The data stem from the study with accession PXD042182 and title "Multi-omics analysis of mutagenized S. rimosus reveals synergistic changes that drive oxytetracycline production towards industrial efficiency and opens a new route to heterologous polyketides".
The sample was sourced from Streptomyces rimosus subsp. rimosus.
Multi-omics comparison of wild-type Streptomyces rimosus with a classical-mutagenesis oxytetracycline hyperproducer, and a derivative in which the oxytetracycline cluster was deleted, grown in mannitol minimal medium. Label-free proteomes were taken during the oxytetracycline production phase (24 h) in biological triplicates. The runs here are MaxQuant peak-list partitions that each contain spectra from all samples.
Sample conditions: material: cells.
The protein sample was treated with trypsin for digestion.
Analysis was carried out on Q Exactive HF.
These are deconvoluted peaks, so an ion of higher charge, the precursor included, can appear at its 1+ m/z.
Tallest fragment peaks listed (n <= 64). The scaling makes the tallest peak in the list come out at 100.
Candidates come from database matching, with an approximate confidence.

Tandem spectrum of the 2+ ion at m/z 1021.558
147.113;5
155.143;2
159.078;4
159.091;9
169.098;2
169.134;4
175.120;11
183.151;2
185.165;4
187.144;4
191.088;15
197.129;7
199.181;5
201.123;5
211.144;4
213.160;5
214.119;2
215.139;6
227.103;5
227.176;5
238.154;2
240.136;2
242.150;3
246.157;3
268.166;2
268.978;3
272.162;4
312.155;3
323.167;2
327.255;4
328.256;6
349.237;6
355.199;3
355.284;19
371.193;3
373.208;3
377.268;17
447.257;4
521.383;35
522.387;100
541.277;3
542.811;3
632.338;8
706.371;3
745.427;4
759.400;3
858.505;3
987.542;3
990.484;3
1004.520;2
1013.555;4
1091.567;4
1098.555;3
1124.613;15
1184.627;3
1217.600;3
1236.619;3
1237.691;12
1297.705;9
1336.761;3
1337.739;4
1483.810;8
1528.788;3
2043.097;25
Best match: SALTWFVLHELLGQSNVK
Est. probability: 99%
Modifications: none | Bonds covered: 13 of 17 | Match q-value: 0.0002 | Protein: Sulfurtransferase (SRIMR7_16605, A0ABY3Z0J4) | Order not fixed by the main ion series: S1-A2, G13-Q14, S15-V17
Fragment annotation:
147.113 y1 +K
447.257 y4 +SNV
632.338 y6 +GQ
745.427 y7 +L
858.505 y8 +L
987.542 y9 +E
1124.613 y10 +H
1237.691 y11 +L
1336.761 y12 +V
1483.810 y13 +F
159.078 b2 +SA
272.162 b3 +L
373.208 b4 +T
1184.627 b10
1297.705 b11 +L
355.199 b4-H2O
541.277 b5-H2O
159.091 imm(W)